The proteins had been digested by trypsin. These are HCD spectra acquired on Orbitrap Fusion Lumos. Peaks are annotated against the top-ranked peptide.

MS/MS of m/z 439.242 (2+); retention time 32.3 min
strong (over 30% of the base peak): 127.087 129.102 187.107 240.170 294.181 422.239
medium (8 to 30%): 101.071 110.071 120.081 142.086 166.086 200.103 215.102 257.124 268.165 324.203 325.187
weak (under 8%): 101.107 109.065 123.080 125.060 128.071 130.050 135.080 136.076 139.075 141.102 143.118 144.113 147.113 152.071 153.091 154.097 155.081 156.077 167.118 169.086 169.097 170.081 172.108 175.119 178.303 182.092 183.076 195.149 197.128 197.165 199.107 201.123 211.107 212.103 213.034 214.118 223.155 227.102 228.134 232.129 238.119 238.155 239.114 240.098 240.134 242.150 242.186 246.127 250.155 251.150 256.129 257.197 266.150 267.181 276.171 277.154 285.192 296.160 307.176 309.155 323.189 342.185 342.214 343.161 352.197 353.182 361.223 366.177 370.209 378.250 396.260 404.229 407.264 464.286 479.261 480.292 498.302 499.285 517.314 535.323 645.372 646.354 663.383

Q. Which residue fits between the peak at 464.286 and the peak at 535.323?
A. Observed 71.037, residue mass 71.037, matched to alanine (A).

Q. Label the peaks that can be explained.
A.
| m/z | ion |
|---|---|
| 166.086 | y_1+ |
| 294.181 | y_2+ |
| 407.264 | y_3+ |
| 464.286 | y_4+ |
| 535.323 | y_5+ |
| 268.165 | y_5++ |
| 663.383 | y_6+ |
| 215.102 | b_2+ |
| 343.161 | b_3+ |
| 276.171 | y_2-H2O+ |
| 277.154 | y_2-NH3+ |
| 646.354 | y_6-NH3+ |
| 187.107 | a_2+ |
| 242.150 | int(AGI) |
| 257.124 | int(QAG) |
| 370.209 | int(QAGI) |
| 101.071 | Q immonium |
| 101.107 | K immonium |
| 120.081 | F immonium |

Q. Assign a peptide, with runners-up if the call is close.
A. DVQAGIKF (confidence 99%)

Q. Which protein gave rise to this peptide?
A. L-lactate dehydrogenase (O3P69_000461, A0AAW0UXI5), residues 376 to 383 (not unique: other genes encoding it, 1).

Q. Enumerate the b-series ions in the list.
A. b2 and b3.

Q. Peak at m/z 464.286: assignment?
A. Assignment for m/z 464.286: y_4+, i.e. the last 4 residues (GIKF), charge 1+.